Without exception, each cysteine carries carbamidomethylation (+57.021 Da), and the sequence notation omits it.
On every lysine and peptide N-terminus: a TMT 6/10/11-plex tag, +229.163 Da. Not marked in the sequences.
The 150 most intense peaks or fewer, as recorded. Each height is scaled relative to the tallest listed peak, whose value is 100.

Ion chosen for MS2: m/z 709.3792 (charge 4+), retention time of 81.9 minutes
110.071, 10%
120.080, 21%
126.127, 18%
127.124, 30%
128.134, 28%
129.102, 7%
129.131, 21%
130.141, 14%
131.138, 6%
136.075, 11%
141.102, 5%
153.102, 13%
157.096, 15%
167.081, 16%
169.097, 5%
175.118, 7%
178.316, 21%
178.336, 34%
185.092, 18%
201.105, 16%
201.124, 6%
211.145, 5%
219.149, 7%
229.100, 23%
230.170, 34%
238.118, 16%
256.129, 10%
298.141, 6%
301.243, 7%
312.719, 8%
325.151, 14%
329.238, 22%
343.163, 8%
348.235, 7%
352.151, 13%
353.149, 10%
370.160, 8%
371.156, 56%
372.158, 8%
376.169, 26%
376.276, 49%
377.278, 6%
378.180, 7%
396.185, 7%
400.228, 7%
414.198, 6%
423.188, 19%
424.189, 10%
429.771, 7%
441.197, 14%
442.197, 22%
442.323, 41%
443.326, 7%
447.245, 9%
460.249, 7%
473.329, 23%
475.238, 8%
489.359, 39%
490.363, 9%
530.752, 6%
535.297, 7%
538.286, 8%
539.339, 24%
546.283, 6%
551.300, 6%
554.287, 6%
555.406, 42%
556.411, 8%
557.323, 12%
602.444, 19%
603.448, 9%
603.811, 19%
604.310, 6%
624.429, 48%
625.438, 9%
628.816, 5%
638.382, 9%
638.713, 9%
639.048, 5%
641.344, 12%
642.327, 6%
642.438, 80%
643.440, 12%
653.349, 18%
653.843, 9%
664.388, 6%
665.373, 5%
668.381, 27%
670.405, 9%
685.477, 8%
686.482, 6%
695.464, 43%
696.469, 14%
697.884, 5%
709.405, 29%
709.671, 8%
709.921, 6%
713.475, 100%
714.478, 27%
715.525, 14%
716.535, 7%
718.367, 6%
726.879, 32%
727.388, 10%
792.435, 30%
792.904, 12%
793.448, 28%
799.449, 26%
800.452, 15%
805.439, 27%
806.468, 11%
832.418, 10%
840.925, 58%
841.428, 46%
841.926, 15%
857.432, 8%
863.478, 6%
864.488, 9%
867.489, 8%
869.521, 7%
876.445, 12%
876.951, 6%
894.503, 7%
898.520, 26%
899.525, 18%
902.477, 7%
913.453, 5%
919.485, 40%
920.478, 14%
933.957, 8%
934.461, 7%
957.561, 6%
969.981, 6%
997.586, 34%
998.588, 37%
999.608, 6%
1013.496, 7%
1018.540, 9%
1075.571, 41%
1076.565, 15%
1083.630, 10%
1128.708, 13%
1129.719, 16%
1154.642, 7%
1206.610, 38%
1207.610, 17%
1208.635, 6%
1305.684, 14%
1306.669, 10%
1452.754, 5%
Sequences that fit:
* VIISAPSADAPMFVMGVNHEKY	99%
Share of listed intensity explained: 59% | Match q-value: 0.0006 | Organism: Homo sapiens | Peptide ends: one end was not made by the enzyme | Order taken from the database: P6-A8, P11-M12, G16-V17, K21-Y22
Fragment annotation: immonium H (110.071), immonium F (120.080), reporter ion (126.127), reporter ion (127.124), reporter ion (128.134), internal-GV-CO (129.102), reporter ion (129.131), reporter ion (130.141), reporter ion (131.138), immonium Y (136.075), internal-AP-CO (141.102), internal-GV (157.096), internal-PS-H2O (167.081), internal-AP (169.097), internal-PS (185.092), internal-PM-CO (201.105), internal-IS (201.124), internal-PM (229.100), cleaved tag (230.170), internal-SAP-H2O (238.118), internal-SAP (256.129), a(1) (301.243), b(1) (329.238), internal-SAPS (343.163), internal-PSAD (371.156), internal-PSAD 13C (372.158), internal-PMF (376.169), b(2) (442.323), b(2) 13C (443.326), y(5) 2+ (460.249), internal-PMFV (475.238), y(7) 2+ (538.286), y(2) (539.339), b(3) (555.406), b(3) 13C (556.411), y(8) 2+ (603.811), y(8) 2+ 13C (604.310), b(4)-H2O (624.429), b(4)-H2O 13C (625.438), b(4) (642.438), b(4) 13C (643.440), y(9) 2+ (653.349), y(3) (668.381), a(5) (685.477), a(5) 13C (686.482), b(5)-H2O (695.464), b(5)-H2O 13C (696.469), b(5) (713.475), b(5) 13C (714.478), y(10)-NH3 2+ (718.367), y(10) 2+ (726.879), y(4) (805.439), y(12)-NH3 2+ (832.418), y(12) 2+ (840.925), y(12) 2+ 13C (841.428), y(12) 2+ 13C2 (841.926), y(13) 2+ (876.445), y(13) 2+ 13C (876.951), y(5) (919.485), y(14) 2+ (933.957), y(14) 2+ 13C (934.461), y(7) (1075.571), y(7) 13C (1076.565), b(9) (1083.630), y(8) (1206.610), y(8) 13C (1207.610), y(9) (1305.684), y(10) (1452.754)

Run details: Sample organism: Homo sapiens. Enzymatic digestion was performed using trypsin. Mass spectrometer Orbitrap Fusion Lumos, fragmentation HCD.